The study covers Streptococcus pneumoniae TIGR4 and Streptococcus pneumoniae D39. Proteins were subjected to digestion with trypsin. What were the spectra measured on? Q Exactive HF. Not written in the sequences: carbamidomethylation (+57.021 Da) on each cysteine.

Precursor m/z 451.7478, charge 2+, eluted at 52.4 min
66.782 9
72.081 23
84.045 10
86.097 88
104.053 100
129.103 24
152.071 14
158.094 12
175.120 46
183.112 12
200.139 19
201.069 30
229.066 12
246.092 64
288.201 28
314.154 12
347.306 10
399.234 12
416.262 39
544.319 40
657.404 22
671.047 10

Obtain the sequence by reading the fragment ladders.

Taking the precursor at m/z 451.7478 with its charge of 2+, we get a neutral mass of 901.481 Da.

y ladder, read from the C-terminal end, beginning with water plus a proton (19.018):
y1 175.120: +156.102 = R
y2 288.201: +113.081 = L/I
y3 416.262: +128.061 = Q
y4 544.319: +128.057 = Q
y5 657.404: +113.085 = L/I
From the last y ion to the whole peptide (MH+): 245.08 = tentatively M + N, order unknown

Together the steps give {245.08}LQQLR, with each open stretch written as its mass. L = Leu or Ile.

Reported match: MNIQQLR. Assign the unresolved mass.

245.08 Da is MN, whose residues add up to 245.083.
The peptide's calculated mass is 901.480 Da.

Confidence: 0.99
Matched peaks: 175.120 y1, 288.201 y2, 416.262 y3, 544.319 y4, 657.404 y5, 246.092 b2, 158.094 y1-17, 399.234 y3-17, 229.066 b2-17, 84.045 Imm-Q-17, 86.097 Imm-L/I, 104.053 Imm-M